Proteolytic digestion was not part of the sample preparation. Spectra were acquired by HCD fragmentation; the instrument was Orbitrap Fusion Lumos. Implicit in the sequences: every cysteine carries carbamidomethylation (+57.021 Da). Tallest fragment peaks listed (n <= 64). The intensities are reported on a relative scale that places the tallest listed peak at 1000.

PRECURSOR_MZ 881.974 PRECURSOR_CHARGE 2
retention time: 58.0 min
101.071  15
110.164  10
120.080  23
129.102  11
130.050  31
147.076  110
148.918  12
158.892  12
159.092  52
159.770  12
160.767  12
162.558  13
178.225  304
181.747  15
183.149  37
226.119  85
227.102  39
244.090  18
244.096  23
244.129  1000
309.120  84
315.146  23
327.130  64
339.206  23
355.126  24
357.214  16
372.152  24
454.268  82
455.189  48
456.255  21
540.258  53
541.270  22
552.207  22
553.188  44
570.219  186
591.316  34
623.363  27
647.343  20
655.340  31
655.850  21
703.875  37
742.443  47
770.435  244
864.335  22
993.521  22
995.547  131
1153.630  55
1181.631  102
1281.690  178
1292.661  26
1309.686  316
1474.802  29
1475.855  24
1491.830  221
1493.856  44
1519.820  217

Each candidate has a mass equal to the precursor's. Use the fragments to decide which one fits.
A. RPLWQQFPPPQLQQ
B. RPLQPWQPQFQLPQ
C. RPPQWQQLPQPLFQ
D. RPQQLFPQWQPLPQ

D, sequence RPQQLFPQWQPLPQ. How many b and y ions does each candidate match? 1 for A, 5 for B, 1 for C and 14 for D.

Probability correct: 0.99
Fragment assignments: 101.071 imm. Q; 120.080 imm. F; 130.050 y1-NH3; 147.076 y1; 159.092 imm. W; 226.119 y2-H2O; 227.102 y2-NH3; 244.129 y2; 315.146 internal-QW; 339.206 y3-H2O; 357.214 y3; 454.268 y4; 540.258 internal-PQWQ; 591.316 b9^2+; 623.363 b5; 655.340 b10^2+; 703.875 b11^2+; 742.443 a6; 770.435 b6; 993.521 y8; 995.547 b8; 1153.630 a9; 1181.631 b9; 1281.690 a10; 1292.661 b10-NH3; 1309.686 b10; 1491.830 a12; 1519.820 b12